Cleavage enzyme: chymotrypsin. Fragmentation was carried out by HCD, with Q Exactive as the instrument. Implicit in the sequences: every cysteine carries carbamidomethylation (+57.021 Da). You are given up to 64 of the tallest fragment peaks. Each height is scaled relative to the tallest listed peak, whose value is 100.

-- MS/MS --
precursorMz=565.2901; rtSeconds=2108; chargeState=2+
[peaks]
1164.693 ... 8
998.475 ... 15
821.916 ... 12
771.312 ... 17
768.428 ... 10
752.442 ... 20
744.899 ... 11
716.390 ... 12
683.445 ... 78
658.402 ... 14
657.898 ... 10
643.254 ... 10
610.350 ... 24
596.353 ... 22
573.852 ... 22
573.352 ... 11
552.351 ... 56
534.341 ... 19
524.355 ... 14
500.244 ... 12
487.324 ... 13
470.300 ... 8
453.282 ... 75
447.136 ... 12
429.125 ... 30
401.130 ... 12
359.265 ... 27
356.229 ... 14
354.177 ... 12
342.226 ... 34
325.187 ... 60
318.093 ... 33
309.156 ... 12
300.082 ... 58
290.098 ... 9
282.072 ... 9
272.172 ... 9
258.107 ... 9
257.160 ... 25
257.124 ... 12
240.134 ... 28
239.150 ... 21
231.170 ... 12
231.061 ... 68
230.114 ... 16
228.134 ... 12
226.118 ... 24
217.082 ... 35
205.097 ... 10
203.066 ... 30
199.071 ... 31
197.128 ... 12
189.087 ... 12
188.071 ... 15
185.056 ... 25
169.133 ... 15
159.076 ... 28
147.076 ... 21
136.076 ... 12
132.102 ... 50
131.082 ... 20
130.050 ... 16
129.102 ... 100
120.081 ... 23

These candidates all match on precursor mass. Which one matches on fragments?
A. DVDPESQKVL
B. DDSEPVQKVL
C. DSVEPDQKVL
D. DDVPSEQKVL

B, i.e. DDSEPVQKVL.

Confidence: 99%
Identified fragments:
683.45 → y6
453.28 → internal PVQK
231.06 → b2
325.19 → internal PVQ
300.08 → b3-18
552.35 → internal PVQKV
132.10 → y1
342.23 → y6^2
318.09 → b3
203.07 → a2
429.13 → b4-18
359.27 → y3
771.31 → b7
998.48 → b9
356.23 → internal VQK
487.32 → y4
447.14 → b4
231.17 → y2
643.25 → b6
290.10 → a3
470.30 → y4-17